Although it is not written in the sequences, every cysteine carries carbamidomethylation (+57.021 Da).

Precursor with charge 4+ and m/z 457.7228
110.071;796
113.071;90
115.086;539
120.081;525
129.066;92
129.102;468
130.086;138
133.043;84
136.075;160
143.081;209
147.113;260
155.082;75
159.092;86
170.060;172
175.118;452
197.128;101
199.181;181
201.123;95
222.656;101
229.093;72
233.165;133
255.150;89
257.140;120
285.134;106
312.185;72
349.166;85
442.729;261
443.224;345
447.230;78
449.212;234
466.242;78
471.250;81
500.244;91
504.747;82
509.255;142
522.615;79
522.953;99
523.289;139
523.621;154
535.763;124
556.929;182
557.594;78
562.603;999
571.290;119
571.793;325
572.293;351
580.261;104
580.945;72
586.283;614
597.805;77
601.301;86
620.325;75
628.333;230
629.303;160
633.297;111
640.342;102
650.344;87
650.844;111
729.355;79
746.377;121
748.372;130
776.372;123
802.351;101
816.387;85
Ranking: {"QADKQKMMVAHCPQR": "toss-up"}
Observed mass: 1826.862 Da
Peak annotations:
immonium H: 110.071
immonium C(cam): 133.043
y1: 175.118
y5++: 349.166
b4: 443.224
y10++: 629.303

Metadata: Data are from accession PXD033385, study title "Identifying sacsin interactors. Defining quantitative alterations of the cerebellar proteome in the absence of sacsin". Species listed for the study: Homo sapiens and Mus musculus. The sample: strain: C57BL/6; material: cerebellum; genotype: wild type; extract: whole tissue lysate (8 M urea); method: Orbitrap Exploris 480. Digestion enzyme: trypsin. Peptides were fragmented with HCD.